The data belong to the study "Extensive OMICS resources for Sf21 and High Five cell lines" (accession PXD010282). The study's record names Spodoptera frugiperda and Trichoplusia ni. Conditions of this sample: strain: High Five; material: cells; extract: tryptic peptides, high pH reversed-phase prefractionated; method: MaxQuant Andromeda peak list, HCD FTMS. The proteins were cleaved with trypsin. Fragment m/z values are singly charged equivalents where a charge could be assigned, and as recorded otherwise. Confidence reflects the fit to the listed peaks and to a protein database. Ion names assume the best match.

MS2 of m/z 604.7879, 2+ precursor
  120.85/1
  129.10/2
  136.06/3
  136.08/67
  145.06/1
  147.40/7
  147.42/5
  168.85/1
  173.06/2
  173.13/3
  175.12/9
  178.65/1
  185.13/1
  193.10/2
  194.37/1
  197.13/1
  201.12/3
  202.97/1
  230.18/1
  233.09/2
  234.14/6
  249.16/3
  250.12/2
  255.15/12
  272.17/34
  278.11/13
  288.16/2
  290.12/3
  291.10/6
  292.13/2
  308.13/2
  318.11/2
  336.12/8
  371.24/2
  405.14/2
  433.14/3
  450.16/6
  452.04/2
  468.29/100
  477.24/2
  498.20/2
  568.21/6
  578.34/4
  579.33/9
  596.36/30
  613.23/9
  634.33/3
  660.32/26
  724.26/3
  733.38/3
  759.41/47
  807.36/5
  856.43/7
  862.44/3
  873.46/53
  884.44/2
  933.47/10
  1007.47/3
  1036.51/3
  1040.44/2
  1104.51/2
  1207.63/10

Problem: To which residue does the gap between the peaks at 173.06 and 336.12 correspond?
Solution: The gap is 163.06, which matches tyrosine (Y), residue mass 163.06.

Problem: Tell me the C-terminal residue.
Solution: Arginine [R].

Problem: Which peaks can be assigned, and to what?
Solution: 175.12 = y1 +R, 272.17 = y2 +P, 371.24 = y3 +V, 468.29 = y4 +P, 596.36 = y5 +Q, 759.41 = y6 +Y, 873.46 = y7 +N, 1036.51 = y8 +Y, 173.06 = b2 +DG, 336.12 = b3 +Y, 450.16 = b4 +N, 613.23 = b5 +Y, 255.15 = y2-17, 579.33 = y5-17, 856.43 = y7-17, 318.11 = b3-18, 433.14 = b4-17, 724.26 = b6-17, 145.06 = a2, 308.13 = a3, 197.13 = int PV, 250.12 = int YN-28, 278.11 = int YN, 292.13 = int YQ, 136.08 = Imm-Y

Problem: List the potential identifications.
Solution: DGYNYQPVPR
P(correct): 99%
Other candidates: nothing close

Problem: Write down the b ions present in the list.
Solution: b2, b3, b4 and b5.

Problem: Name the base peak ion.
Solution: The signal at m/z 468.29 is annotated y4: the last 4 residues (PVPR), charge 1+.

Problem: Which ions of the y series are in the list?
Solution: y1, y2, y3, y4, y5, y6, y7 and y8.